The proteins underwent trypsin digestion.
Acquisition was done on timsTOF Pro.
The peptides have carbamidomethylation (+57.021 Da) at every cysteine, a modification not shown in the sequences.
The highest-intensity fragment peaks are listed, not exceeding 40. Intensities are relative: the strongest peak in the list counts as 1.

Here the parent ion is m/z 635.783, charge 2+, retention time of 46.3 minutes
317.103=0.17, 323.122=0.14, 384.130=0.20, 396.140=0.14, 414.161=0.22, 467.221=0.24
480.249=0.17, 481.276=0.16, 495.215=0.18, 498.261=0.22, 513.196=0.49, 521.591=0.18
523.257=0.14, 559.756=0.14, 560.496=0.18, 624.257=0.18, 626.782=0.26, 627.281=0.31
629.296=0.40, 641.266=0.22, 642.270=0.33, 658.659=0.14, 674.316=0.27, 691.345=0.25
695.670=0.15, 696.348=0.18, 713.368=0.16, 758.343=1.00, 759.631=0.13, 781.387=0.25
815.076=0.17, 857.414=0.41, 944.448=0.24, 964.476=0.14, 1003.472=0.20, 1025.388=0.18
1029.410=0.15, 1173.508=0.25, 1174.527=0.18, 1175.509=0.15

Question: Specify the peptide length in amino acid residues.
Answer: A total of 12 residues.

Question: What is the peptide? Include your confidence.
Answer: PGDGSVEMHDVK
Match confidence: 0.99

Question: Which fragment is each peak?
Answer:
498.261	y4
629.296	y5
758.343	y6
857.414	y7
944.448	y8
1173.508	y11
414.161	b5
642.270	b7
1025.388	b10
513.196	b10^2
480.249	y4-H2O
396.140	b5-H2O
495.215	b6-H2O
624.257	b7-H2O
626.782	prec-H2O^2
627.281	prec-NH3^2
384.130	int MHD